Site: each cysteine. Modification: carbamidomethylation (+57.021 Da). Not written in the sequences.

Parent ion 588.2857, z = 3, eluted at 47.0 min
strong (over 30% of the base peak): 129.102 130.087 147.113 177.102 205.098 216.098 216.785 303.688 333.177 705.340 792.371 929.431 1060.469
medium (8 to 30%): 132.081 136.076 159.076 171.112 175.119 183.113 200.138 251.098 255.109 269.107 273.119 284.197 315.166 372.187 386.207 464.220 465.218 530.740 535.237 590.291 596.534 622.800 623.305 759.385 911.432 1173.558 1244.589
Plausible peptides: {"FGSQVAIMHSGLSDGEK": "99%"}
Monoisotopic mass: 1761.8356 Da | Intensity explained: 79% | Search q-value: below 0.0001 | Observed mass: 1761.835 Da | Stretches of unproven order: F1-G2, S3-V5, G11-L12, S13-D14, G15-E16
Peak identities: {"129.102": "y1-18", "130.087": "y1-17", "147.113": "y1", "171.112": "VA internal", "177.102": "a2", "205.098": "b2", "216.098": "SQ internal", "255.109": "GSQ-18 internal", "269.107": "MH internal", "273.119": "GSQ internal", "284.197": "VAI internal", "315.166": "y3-18", "333.177": "y3", "372.187": "GSQV internal", "465.218": "y9(2+)", "530.740": "y10(2+)", "535.237": "y5", "590.291": "b6", "622.800": "y12(2+)", "623.305": "y12(2+)+i", "705.340": "y7", "792.371": "y8", "911.432": "y9-18", "929.431": "y9", "1060.469": "y10", "1173.558": "y11", "1244.589": "y12"}

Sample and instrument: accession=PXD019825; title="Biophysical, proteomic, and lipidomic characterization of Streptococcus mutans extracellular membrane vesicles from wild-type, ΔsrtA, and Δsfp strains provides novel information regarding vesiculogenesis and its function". Sample species: Streptococcus mutans serotype C. Streptococcus mutans wild type and deletion mutants of sortase A and the 4'-phosphopantetheinyl transferase Sfp were compared. These runs are the proteomes of cytoplasmic membrane preparations from each strain. The design tests how the gene deletions change the membrane proteome. Experimental condition: material: cytoplasmic membrane; medium: Terleckyj defined medium; genotype: wild type. The sample was digested using trypsin. The measurements were made on Q Exactive HF.